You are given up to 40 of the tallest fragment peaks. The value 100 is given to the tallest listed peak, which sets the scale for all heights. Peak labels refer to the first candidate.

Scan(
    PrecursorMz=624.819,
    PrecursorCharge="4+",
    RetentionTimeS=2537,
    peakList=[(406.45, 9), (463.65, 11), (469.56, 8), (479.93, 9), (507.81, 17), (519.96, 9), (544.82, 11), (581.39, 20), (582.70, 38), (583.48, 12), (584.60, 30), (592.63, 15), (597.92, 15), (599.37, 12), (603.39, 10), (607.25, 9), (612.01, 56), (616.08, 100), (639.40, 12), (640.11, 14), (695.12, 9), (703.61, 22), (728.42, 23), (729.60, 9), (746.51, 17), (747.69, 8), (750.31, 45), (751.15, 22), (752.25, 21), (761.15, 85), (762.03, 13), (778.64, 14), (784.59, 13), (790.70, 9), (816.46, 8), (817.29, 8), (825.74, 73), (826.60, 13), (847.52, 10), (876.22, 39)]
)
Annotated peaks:
- y(12)++, 761.15
- y(13)++, 825.74
- y(14)++, 876.22
- b(6)-H2O, 728.42
- y(11)++, 703.61
- b(5)-H2O, 581.39
- b(6), 746.51
- b(5) or y(5)-H2O, 599.37
- y(10)++, 639.40
- b(7), 847.52
- b(6)-H2O isotope, 729.60
- b(6) isotope, 747.69
- y(13)-H2O++, 816.46
Peptide call: EIREAFTEDQIYRIDHYLGK - 0.99
Modifications: none
Molecular formula: C112H170N30O35
Intensity explained: 39%
Bonds covered: 5 of 19
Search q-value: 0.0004
Protein: Glucose-6-phosphate 1-dehydrogenase (zwf, P54547)
Position in protein: 164-183
Organism: Bacillus subtilis
Residues the ladder does not order: E1-F6, I11-K20

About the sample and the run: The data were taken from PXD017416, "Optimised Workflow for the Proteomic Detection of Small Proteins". Sample species: Bacillus subtilis subsp. subtilis str. 168. The sample: strain: 168 trp+; material: cells (intracellular proteins); extract: Lys-C digest; method: LTQ Orbitrap Elite, CID. Fragment ions were generated by CID. Low-resolution MS/MS; allow 0.5 m/z on fragment masses.